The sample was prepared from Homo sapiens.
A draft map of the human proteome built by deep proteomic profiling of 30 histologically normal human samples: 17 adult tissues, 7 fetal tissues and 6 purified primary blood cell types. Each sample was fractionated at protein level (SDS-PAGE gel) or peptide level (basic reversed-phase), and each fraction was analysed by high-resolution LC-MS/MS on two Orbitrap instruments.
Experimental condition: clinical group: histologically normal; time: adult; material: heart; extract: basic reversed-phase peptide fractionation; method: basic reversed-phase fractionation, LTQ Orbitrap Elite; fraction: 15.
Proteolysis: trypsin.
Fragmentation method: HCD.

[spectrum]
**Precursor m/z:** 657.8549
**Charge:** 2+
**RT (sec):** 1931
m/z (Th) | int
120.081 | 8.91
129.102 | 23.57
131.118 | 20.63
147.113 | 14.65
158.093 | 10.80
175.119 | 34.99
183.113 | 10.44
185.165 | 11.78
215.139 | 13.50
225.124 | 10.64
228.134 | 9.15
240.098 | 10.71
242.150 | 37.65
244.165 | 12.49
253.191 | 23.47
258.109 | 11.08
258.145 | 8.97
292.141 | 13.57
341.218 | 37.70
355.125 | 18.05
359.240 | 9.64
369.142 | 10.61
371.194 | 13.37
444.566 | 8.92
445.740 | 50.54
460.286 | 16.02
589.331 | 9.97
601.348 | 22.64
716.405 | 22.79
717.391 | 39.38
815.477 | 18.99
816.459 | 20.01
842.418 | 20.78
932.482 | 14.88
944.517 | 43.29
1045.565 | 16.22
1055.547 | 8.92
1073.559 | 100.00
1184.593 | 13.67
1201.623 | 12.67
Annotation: 175.12: y1 +R, 359.24: y3 +LA, 460.29: y4 +T, 589.33: y5 +Q(+0.98), 717.39: y6 +Q, 816.46: y7 +V, 944.52: y8 +Q, 1073.56: y9 +E, 1201.62: y10 +Q, 242.15: b2 +IQ, 371.19: b3 +E, 158.09: y1-NH3, 1055.55: y9-H2O, 1184.59: y10-NH3, 225.12: b2-NH3, 215.14: internal TL, 228.13: internal QV, 240.10: internal QE-H2O, 258.11: internal QE
Potential peptides:
1. IQEQVQQ(+0.98)TLAR, 0.95
Modified residues: deamidation on Q7
Elemental formula: C55H95N17O20
Matched intensity: 52%
Species: Homo sapiens
Residues the ladder does not order: L9-A10